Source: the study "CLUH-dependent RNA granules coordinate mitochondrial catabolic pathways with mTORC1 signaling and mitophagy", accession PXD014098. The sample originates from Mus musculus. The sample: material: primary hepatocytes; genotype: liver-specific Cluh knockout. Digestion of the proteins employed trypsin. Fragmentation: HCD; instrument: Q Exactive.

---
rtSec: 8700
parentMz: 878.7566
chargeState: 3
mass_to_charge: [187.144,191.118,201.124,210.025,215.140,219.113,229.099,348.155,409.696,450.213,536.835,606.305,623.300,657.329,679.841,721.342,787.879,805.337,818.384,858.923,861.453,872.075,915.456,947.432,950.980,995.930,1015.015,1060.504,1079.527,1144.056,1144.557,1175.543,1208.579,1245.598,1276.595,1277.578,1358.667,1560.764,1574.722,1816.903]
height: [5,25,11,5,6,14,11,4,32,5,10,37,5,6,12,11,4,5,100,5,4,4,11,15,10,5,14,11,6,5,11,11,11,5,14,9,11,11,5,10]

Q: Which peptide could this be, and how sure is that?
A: AFEEEQALRGNLTDLEPN(deam)GVRSGM (prob. 0.99)

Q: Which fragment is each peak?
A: y4 at 450.213, y6 at 606.305, y7 at 721.342, y8 at 818.384, y8^2+ at 409.696, y9 at 947.432, y10 at 1060.504, y11 at 1175.543, y12 at 1276.595, y16^2+ at 858.923, y17^2+ at 915.456, y18^2+ at 950.980, y19^2+ at 1015.015, y20^2+ at 1079.527, y21^2+ at 1144.056, y22^2+ at 1208.579, b2 at 219.113, b3 at 348.155, b7 at 805.337, b11 at 1245.598, b11^2+ at 623.300, b12 at 1358.667, b12^2+ at 679.841, b14^2+ at 787.879, b16 at 1816.903, a2 at 191.118, int. LT-CO at 187.144, int. LT at 215.140, y21^2+ 13C at 1144.557

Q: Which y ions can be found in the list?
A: y4, y6, y7, y8, y9, y10, y11, y12, y16, y17, y18, y19, y20, y21 and y22.

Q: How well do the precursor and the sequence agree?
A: With a calculated m/z of 878.7537, the error comes to +3.3 ppm.